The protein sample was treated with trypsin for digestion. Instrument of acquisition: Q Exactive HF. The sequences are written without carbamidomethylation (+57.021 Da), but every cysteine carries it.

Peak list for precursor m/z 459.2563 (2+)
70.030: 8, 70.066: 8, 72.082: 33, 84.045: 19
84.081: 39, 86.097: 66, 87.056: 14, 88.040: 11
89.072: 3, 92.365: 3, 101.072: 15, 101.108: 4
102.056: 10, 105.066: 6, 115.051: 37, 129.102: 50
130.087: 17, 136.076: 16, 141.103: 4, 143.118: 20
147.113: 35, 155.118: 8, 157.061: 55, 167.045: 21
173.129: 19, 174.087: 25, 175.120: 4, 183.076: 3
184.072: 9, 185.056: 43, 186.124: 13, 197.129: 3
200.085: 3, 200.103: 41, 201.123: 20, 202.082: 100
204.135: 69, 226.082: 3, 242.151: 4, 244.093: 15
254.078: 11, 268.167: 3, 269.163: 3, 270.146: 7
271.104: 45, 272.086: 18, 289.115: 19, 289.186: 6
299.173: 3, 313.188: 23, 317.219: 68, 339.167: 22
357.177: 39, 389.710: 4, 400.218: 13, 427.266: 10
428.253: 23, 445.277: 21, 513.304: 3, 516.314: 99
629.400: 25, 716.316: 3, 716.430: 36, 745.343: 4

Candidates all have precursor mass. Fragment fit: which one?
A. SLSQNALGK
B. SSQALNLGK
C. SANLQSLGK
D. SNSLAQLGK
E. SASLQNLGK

(D)
Matched b and y ions: 4 for A, 3 for B, 3 for C, 9 for D and 3 for E.

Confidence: 0.99
Ion assignments: 147.113: y1, 204.135: y2, 317.219: y3, 445.277: y4, 516.314: y5, 629.400: y6, 716.430: y7, 202.082: b2, 289.115: b3, 129.102: y1-H2O, 130.087: y1-NH3, 186.124: y2-H2O, 427.266: y4-H2O, 428.253: y4-NH3, 184.072: b2-H2O, 185.056: b2-NH3, 271.104: b3-H2O, 272.086: b3-NH3, 174.087: a2, 173.129: int SL-CO, 200.103: int AQ, 201.123: int SL, 242.151: int QL, 299.173: int QLG, 313.188: int LAQ, 400.218: int SLAQ, 84.045: immonium Q-NH3, 84.081: immonium K-NH3, 86.097: immonium L/I, 87.056: immonium N, 101.072: immonium Q, 101.108: immonium K